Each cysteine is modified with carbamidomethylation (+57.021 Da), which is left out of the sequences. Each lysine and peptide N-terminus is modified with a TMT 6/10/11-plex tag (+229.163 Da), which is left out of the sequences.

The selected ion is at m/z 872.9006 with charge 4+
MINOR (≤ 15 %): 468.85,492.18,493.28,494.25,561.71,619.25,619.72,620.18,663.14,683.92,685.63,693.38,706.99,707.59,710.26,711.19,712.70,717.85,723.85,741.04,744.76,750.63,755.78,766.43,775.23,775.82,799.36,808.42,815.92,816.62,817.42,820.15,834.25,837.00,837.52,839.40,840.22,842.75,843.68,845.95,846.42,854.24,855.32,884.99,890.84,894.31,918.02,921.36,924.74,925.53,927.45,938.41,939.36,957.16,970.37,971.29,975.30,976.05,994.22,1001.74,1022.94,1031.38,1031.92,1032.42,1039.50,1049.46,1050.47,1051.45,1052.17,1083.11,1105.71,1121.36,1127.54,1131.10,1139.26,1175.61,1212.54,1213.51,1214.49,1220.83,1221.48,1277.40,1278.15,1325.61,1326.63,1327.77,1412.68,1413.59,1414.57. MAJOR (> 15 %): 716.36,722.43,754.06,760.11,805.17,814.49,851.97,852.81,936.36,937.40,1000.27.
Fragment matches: y8 2+ at 468.85, b2 at 492.18, b2 isotope at 493.28, b8 2+ at 619.25, b9 2+ at 683.92, y6-NH3 or b14 3+ at 693.38, y12 2+ at 706.99, y6 at 710.26, y6 isotope at 711.19, b15 3+ at 722.43, b17 3+ at 814.49, y7 at 839.40, y7 isotope at 840.22, b18 3+ at 851.97, b12 2+ at 890.84, y8 at 936.36, y8 isotope at 937.40, b13 2+ at 970.37, y24 3+ at 1000.27, y9 at 1049.46, y10 at 1212.54, y10 isotope at 1213.51, y12 at 1412.68
Candidate sequences: {"FDFPDRDDENWLCHSLYLPESESMTR": "99%"}
Formula: C150[13C]4H223N38[15N]O50S2
Precursor mass error: +2.3 ppm
Explained intensity: 53%
Cleavages seen: 12 of 25
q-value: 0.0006
Protein's organism: Escherichia coli
Measured neutral mass: 3487.573 Da
Residues the ladder does not order: F1-D2, F3-D8, N10-L12, S21-R26

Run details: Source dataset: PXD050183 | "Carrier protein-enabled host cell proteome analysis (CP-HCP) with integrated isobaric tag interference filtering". The specimen is from Escherichia coli. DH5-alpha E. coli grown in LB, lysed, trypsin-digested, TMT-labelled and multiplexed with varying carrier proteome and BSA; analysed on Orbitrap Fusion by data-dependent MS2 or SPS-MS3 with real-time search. Sample details: strain: DH5-alpha; material: cell lysate digest; medium: LB broth. Digestion was done with trypsin. The instrument in this experiment was Orbitrap Fusion; ions were fragmented by CID. MS2 resolution: low (0.5 m/z tolerance).